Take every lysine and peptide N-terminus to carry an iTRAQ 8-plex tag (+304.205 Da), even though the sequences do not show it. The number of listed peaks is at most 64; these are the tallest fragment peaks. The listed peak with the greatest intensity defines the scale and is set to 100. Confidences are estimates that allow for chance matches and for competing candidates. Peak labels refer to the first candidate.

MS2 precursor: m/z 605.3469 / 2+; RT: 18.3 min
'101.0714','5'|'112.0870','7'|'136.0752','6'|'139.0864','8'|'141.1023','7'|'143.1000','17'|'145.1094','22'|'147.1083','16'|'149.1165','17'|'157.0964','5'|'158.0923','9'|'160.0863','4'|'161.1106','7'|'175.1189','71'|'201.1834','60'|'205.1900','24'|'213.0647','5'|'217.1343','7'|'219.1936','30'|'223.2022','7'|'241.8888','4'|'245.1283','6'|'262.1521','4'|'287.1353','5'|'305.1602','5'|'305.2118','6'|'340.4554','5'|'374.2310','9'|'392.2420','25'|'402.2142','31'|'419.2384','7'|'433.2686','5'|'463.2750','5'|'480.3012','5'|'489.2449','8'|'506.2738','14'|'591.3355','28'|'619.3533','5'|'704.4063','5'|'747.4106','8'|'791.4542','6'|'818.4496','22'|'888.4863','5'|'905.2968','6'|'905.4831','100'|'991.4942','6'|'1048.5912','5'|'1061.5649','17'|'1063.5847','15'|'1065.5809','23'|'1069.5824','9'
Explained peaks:
- 175.12: y1
- 419.24: y3
- 506.27: y4
- 619.35: y5
- 747.41: y6
- 818.45: y7
- 392.24: b1
- 463.28: b2
- 591.34: b3
- 791.45: b5
- 158.09: y1-17
- 305.16: y2-17
- 402.21: y3-17
- 489.24: y4-17
- 245.13: y4-17^2
- 101.07: Q immonium
- 112.09: R-17 immonium
- 305.21: cleaved tag
Assignment: SAQISPFR
Confidence: 0.99
Modified residues: only the fixed ones | Chemical formula: C47[13C]7H88N15[15N]O15 | Monoisotopic mass: 1208.6820 Da | Bonds covered: 6 of 7 | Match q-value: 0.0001 | Taxon: Acanthochromis polyacanthus | Precursor neutral mass: 1208.679 Da | Order not shown by the fragments: P6-F7

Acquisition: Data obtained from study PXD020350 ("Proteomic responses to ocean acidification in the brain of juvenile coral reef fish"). Sample source (organism): Acanthochromis polyacanthus. The sample: material: whole brain; time: juvenile, 5 weeks old; extract: protein, tryptic peptides, SCX fractionated; mixed channels: control and elevated CO2 (short-term, long-term, inter-generational) for sensitive and tolerant parental phenotypes. Peptides were produced with trypsin as the protease. Spectrometer: Q Exactive HF.